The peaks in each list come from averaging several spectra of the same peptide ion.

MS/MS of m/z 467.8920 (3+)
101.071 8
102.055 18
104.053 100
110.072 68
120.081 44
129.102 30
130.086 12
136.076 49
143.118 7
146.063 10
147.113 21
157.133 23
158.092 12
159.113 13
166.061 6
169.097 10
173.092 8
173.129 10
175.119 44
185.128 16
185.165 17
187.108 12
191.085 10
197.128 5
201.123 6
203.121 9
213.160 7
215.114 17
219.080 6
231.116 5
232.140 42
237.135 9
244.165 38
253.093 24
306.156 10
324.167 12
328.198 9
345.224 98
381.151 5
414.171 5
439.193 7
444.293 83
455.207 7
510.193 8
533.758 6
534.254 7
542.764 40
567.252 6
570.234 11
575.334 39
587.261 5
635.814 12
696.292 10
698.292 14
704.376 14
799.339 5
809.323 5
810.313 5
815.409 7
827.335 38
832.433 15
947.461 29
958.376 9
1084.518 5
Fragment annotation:
175.119 y1 +R
232.140 y2 +G
345.224 y3 +I
444.293 y4 +V
575.334 y5 +M
704.376 y6 +E
832.433 y7 +Q
947.461 y8 +D
1084.518 y9 +H
542.764 y9^2
635.814 y11^2 +SV
219.080 b2 +MS
455.207 b4 +VH
570.234 b5 +D
698.292 b6 +Q
827.335 b7 +E
414.171 b7^2
958.376 b8 +M
158.092 y1-NH3
215.114 y2-NH3
328.198 y3-NH3
815.409 y7-NH3
533.758 y9-H2O^2
534.254 y9-NH3^2
809.323 b7-H2O
810.313 b7-NH3
191.085 a2
799.339 a7
159.113 internal SV-CO
169.097 internal SV-H2O
185.165 internal VI-CO
187.108 internal SV
203.121 internal MV-CO
213.160 internal VI
231.116 internal MV
237.135 internal VH
253.093 internal HD
306.156 internal SVH-H2O
324.167 internal SVH
381.151 internal HDQ
439.193 internal SVHD
510.193 internal HDQE
101.071 Q immonium
102.055 E immonium
104.053 M immonium
110.072 H immonium
Top candidate: MSVHDQEMVIGR (0.99)
Modifications: none
Molecular formula: C57H96N18O19S2
Cleavages seen: 11 of 11
From protein: Dye-decolorizing peroxidase YfeX (yfeX, P76536)

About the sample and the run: Source species: Escherichia coli. Fragmentation: HCD.